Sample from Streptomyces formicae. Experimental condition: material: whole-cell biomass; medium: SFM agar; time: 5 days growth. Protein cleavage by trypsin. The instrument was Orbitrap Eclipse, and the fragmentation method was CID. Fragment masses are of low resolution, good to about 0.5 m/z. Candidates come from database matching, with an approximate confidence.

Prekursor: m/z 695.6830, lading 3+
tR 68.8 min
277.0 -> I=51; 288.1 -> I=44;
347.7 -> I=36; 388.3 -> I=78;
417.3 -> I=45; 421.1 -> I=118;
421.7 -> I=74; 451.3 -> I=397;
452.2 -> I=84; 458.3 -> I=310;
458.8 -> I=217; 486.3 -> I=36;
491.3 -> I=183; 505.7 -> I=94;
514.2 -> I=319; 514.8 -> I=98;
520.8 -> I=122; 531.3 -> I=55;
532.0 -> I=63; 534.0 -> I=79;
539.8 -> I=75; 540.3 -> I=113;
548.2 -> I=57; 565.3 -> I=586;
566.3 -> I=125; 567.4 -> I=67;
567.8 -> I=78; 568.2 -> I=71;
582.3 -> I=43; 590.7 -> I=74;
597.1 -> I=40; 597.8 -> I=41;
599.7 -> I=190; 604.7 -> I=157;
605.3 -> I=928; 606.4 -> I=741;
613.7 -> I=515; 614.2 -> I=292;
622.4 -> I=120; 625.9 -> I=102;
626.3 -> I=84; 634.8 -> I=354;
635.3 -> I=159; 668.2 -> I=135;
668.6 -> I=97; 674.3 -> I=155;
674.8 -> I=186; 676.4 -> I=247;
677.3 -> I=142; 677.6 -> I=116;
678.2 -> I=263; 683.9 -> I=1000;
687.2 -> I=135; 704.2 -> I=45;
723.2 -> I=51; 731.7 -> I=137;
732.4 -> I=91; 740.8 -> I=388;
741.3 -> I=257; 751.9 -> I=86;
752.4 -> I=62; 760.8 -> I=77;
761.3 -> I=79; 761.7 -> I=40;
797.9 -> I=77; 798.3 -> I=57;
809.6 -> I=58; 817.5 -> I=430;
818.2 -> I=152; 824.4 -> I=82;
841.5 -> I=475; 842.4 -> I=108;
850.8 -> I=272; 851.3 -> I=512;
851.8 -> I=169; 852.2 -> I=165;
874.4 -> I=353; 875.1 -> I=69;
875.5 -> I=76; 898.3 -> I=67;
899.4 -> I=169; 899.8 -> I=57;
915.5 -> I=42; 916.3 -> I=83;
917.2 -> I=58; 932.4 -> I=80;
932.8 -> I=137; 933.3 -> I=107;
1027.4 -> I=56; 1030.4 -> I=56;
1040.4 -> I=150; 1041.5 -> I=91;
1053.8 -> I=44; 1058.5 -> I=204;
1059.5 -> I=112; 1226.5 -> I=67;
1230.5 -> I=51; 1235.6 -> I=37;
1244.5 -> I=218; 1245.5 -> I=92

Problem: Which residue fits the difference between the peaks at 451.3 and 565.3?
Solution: The spacing comes out at 114.0. That corresponds to asparagine (N), residue mass 114.0.

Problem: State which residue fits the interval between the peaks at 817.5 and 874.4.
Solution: Gap: 56.9 | Match: glycine (G) | Residue mass: 57.0

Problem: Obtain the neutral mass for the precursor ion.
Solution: Taking the proton mass 1.00728 off the m/z and then multiplying by 3 gives 2084.027 Da.

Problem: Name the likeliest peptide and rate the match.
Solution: [TMTpro]-WNPDGPSWM[Oxidation]ENK[TMTpro]
Assignment confidence: 0.99
Lower-ranked matches: none

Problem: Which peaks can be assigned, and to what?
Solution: 347.7 y3^2 | 451.3 y1 | 452.2 y1 iso1 | 486.3 b6^2 | 491.3 b1 | 514.2 y5^2 | 520.8 b7-H2O^2 | 565.3 y2 | 566.3 y2 iso1 | 605.3 b2 | 613.7 b8-H2O^2 | 634.8 y8^2 | 674.3 a3 | 676.4 y3-H2O | 740.8 y10^2 | 751.9 b10-H2O^2 | 760.8 b10^2 | 797.9 y11^2 | 817.5 b4 | 824.4 y4-NH3 | 841.5 y4 | 842.4 y4 iso1 | 874.4 b5 | 1027.4 y5 | 1058.5 b7 | 1059.5 b7 iso1 | 1244.5 b8 | 1245.5 b8 iso1

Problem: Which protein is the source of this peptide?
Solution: Iron(III) dicitrate transport system, periplasmic iron-binding protein FecB (KY5_3421, A0A291Q9R6), residues 215 to 226.

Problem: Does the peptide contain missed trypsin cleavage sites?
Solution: No missed cleavages.

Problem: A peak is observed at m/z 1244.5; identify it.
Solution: That's b8 at m/z 1244.5, in other words the first 8 residues (WNPDGPSW), charge 1+.